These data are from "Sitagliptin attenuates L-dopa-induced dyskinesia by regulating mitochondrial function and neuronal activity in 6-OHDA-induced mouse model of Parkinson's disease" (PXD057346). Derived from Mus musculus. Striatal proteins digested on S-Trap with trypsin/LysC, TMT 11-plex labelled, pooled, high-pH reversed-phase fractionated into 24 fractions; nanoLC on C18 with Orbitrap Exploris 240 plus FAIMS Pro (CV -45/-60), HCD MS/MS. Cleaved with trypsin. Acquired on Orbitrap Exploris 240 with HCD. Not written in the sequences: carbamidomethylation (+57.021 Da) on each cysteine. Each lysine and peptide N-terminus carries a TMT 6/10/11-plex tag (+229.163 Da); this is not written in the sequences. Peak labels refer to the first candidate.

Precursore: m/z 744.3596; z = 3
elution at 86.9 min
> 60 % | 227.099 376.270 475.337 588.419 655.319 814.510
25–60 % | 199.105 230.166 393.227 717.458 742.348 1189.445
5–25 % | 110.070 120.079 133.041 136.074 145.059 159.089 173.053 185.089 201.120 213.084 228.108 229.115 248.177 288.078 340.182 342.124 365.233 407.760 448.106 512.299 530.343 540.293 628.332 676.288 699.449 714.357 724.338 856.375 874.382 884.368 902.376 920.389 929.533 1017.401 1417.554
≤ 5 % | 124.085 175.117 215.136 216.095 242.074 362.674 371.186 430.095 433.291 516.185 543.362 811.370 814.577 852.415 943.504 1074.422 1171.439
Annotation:
376.270  y1
475.337  y2
588.419  y3
717.458  y4
814.510  y5
407.760  y5++
929.533  y6
393.227  b1
540.293  b2
655.319  b3
742.348  b4
902.376  b5
1017.401  b6
1074.422  b7
1189.445  b8
1417.554  b10
699.449  y4-H2O
724.338  b4-H2O
884.368  b5-H2O
1171.439  b8-H2O
365.233  a1
512.299  a2
714.357  a4
874.382  a5
145.059  internal N(deam)G-CO
173.053  internal N(deam)G
185.089  internal DP-CO
199.105  internal PE-CO
201.120  internal DL-CO
213.084  internal DP
227.099  internal PE
229.115  internal DL
288.078  internal N(deam)GD
340.182  internal PEI
342.124  internal DPE
448.106  internal CN(deam)GD
120.079  imm F
133.041  imm C(cam)
136.074  imm Y
230.166  cleaved tag
Assignment: YFDSCN(deam)GDLDPEIVK (confidence 99%)
Elemental formula: C93[13C]8H153N19[15N]2O33S
Share of listed intensity explained: 89%
Bonds covered: 14 of 14
Source protein: Cyclin-dependent kinase 5 (Cdk5, P49615)